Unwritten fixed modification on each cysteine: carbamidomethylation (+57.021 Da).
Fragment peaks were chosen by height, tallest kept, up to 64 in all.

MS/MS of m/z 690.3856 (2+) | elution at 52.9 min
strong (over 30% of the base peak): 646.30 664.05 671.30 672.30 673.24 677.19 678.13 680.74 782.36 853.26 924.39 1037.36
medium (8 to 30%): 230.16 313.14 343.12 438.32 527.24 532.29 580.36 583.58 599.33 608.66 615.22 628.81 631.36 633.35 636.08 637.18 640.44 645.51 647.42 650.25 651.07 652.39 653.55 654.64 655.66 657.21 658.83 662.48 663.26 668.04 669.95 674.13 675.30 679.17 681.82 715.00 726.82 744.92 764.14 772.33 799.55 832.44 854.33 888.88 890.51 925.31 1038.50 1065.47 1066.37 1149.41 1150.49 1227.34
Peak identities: y4 = 532.29; y6 = 782.36; y7 = 853.26; y8 = 924.39; y9 = 1037.36; y10 = 1150.49; b2 = 230.16; b3 = 343.12; b5 = 527.24; b11 = 1227.34; y5-H2O = 677.19; y7 iso1 = 854.33; y8 iso1 = 925.31; y9 iso1 = 1038.50
Candidate sequences:
1) TQILAASYELHK(+6) [0.99]
PTMs: a heavy SILAC label on K12
Molecular formula: C56[13C]6H100N16O19
Mass error: +1.1 ppm
Intensity explained: 28%
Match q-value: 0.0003
Protein: Spectrin beta chain, non-erythrocytic 1 (Sptbn1, Q62261)
Protein's organism: Mus musculus
Observed mass: 1378.757 Da
Residues whose order the peaks leave open: T1-Q2, S7-Y8, E9-H11

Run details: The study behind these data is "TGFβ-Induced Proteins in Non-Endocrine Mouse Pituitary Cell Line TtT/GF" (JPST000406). Taxonomy: Mus musculus. The enzyme used for digestion was trypsin. The instrument used was LTQ Orbitrap. Fragment masses are of low resolution, good to about 0.5 m/z.